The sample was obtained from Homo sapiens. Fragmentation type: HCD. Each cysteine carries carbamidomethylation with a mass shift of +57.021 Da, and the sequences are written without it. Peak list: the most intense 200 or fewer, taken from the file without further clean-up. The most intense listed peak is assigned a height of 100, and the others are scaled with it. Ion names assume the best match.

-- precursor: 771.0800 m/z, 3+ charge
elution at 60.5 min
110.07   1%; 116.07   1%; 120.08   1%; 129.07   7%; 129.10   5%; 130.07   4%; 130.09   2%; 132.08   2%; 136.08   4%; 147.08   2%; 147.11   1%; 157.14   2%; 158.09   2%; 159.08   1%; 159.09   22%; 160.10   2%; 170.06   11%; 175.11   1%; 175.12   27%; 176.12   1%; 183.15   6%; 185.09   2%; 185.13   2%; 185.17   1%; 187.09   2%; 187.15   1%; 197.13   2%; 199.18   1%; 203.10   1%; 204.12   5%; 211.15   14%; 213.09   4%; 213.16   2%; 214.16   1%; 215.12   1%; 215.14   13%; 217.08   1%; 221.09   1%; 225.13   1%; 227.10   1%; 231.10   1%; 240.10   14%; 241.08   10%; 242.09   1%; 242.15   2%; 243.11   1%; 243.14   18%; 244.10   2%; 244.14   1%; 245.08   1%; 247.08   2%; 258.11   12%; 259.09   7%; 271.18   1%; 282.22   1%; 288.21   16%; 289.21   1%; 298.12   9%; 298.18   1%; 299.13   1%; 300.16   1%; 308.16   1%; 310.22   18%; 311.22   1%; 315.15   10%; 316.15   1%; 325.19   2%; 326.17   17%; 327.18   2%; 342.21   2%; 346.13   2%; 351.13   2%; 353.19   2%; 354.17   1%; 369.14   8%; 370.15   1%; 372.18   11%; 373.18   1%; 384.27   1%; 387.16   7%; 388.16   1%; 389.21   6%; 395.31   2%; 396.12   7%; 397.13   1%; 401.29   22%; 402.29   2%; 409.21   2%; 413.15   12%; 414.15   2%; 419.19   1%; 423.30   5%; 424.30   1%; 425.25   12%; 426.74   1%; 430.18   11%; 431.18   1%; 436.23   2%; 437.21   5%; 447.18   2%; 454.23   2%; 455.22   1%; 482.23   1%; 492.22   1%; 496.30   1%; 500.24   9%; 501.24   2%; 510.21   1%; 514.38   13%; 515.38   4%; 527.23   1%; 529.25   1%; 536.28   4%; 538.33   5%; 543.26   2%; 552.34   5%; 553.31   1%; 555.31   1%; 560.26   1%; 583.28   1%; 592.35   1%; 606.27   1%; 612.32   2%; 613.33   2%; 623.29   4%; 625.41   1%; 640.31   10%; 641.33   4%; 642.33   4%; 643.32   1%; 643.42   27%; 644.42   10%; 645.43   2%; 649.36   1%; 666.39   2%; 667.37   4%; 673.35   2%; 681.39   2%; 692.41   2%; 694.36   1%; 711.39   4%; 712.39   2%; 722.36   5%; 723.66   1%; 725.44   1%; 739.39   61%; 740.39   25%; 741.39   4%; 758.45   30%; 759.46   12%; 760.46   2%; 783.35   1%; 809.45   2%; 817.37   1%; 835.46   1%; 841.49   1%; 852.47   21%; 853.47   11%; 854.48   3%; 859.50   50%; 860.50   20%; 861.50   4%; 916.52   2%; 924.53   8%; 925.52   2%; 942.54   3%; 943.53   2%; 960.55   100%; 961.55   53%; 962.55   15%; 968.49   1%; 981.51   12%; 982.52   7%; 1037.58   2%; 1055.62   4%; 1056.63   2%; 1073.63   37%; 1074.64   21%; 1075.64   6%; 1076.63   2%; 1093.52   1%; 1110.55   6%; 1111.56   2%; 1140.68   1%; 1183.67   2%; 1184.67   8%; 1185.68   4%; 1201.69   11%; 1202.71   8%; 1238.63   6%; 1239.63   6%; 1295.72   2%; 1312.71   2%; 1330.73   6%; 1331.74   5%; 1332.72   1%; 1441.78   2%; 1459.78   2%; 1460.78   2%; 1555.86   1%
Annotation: 158.09 y1-NH3, 159.09 immonium W, 160.10 immonium W 13C, 175.11 internal TT-CO, 175.12 y1, 176.12 y1 13C, 183.15 internal PL-CO, 185.09 internal DP-CO, 185.17 internal LV-CO, 187.15 internal LT-CO, 197.13 internal LT-H2O, 203.10 internal TT, 211.15 internal PL, 213.09 internal DP, 213.16 internal LV, 214.16 internal QL-CO, 215.14 internal LT, 217.08 internal TD, 225.13 internal LE-H2O, 231.10 internal EE-CO, 240.10 internal EQ-H2O, 241.08 internal EE-H2O, 242.09 internal EE-H2O 13C, 242.15 internal QL, 243.14 internal LE, 244.10 internal QD, 244.14 internal LE 13C, 245.08 internal DE, 258.11 internal EQ, 259.09 internal EE, 271.18 y2-NH3, 288.21 y2, 289.21 y2 13C, 298.12 b2-NH3, 299.13 b2-NH3 13C, 310.22 internal PLV, 311.22 internal PLV 13C, 315.15 b2, 316.15 b2 13C, 326.17 internal DPL, 327.18 internal DPL 13C, 342.21 internal VLE, 346.13 internal TDE, 354.17 internal LEE-H2O, 369.14 internal EEQ-H2O, 370.15 internal EEQ-H2O 13C, 372.18 internal LEE, 373.18 internal LEE 13C, 384.27 y3-NH3, 387.16 internal EEQ, 388.16 internal EEQ 13C, 401.29 y3, 402.29 y3 13C, 413.15 b3-NH3, 414.15 b3-NH3 13C, 423.30 internal PLVL, 424.30 internal PLVL 13C, 425.25 internal DPLV, 430.18 b3, 447.18 internal TTDE, 454.23 internal QDPL, 500.24 internal LEEQ, 501.24 internal LEEQ 13C, 514.38 y4, 515.38 y4 13C, 527.23 b4, 552.34 internal PLVLE, 592.35 y10-H2O^2+, 612.32 a5, 623.29 b5-NH3, 625.41 y5-H2O, 640.31 b5, 643.42 y5, 644.42 y5 13C, 645.43 y5 13C2, 681.39 internal PLVLEE, 711.39 a6, 712.39 a6 13C, 722.36 b6-NH3, 739.39 b6, 740.39 b6 13C, 741.39 b6 13C2, 758.45 y6, 759.46 y6 13C, 760.46 y6 13C2, 841.49 y7-H2O, 852.47 b7, 853.47 b7 13C, 854.48 b7 13C2, 859.50 y7, 860.50 y7 13C, 942.54 y8-H2O, 960.55 y8, 961.55 y8 13C, 962.55 y8 13C2, 981.51 b8, 982.52 b8 13C, 1055.62 y9-H2O, 1056.63 y9-H2O 13C, 1073.63 y9, 1074.64 y9 13C, 1075.64 y9 13C2, 1093.52 b9-NH3, 1183.67 y10-H2O, 1184.67 y10-NH3, 1185.68 y10-NH3 13C, 1201.69 y10, 1202.71 y10 13C, 1238.63 b10, 1239.63 b10 13C, 1330.73 y11, 1331.74 y11 13C, 1441.78 y12-H2O, 1459.78 y12, 1460.78 y12 13C
Best hit: WQDPLVLEEQLTTDEILIR
Chance of being right: 99%
Precursor mass error: +3.2 ppm
Bond coverage: 17 of 18